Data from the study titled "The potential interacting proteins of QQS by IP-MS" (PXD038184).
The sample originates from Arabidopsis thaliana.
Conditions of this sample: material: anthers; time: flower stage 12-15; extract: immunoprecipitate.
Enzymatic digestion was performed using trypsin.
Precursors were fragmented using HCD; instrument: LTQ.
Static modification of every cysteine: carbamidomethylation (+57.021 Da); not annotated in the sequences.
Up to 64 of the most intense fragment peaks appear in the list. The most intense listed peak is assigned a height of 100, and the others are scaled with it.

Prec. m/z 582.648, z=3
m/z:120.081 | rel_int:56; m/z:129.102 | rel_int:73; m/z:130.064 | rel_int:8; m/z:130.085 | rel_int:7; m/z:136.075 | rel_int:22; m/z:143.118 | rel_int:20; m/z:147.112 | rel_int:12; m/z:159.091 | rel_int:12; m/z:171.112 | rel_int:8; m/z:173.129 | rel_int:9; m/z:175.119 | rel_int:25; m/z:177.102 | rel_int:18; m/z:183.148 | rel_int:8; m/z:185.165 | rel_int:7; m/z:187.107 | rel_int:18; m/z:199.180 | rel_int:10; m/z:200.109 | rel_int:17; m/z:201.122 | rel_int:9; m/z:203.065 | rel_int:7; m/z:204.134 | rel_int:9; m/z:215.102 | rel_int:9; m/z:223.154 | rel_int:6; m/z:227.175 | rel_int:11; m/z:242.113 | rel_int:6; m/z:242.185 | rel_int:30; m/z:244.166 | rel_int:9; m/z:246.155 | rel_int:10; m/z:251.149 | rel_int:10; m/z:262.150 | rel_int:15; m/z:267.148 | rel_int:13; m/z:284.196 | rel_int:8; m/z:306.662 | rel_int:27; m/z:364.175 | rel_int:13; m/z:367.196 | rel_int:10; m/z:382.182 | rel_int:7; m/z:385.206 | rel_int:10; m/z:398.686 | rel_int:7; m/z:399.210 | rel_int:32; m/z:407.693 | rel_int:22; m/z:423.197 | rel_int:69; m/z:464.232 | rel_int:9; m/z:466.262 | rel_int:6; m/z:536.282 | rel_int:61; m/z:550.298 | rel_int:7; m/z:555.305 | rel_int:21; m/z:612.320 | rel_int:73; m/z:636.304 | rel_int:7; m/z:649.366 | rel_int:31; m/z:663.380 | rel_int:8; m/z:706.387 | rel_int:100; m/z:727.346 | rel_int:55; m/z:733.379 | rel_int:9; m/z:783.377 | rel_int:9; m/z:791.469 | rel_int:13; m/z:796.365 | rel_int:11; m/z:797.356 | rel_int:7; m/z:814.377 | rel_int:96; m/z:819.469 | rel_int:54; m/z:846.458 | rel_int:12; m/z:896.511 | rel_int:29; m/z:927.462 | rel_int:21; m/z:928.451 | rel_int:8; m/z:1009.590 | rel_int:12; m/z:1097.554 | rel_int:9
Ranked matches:
1. [Formyl]-GTVHLIGLLSDGGVHSR [0.85]
2. something else [0.15]
PTMs: formylation on the N-terminus; Molecular formula: C75H124N24O24; Matched intensity: 63%; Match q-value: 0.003; Residues the ladder does not order: G1-H4, G12-V14
Annotated peaks:
143.118	int(IG-CO)
171.112	int(IG)
173.129	int(TV-CO)
175.119	y1
199.180	int(LI-CO)
200.109	y3(2+)
201.122	int(TV)
203.065	int(SD)
223.154	int(HL-CO)
227.175	int(LI)
251.149	int(HL)
262.150	y2
284.196	int(LIG)
306.662	y6(2+)
364.175	y7(2+)
382.182	y3-NH3
398.686	y8-H2O(2+)
399.210	y3
407.693	y8(2+)
423.197	b4
464.232	y9(2+)
536.282	b5
612.320	y6
649.366	b6
706.387	b7
727.346	y7
796.365	y8-H2O
797.356	y8-NH3
814.377	y8
819.469	b8
927.462	y9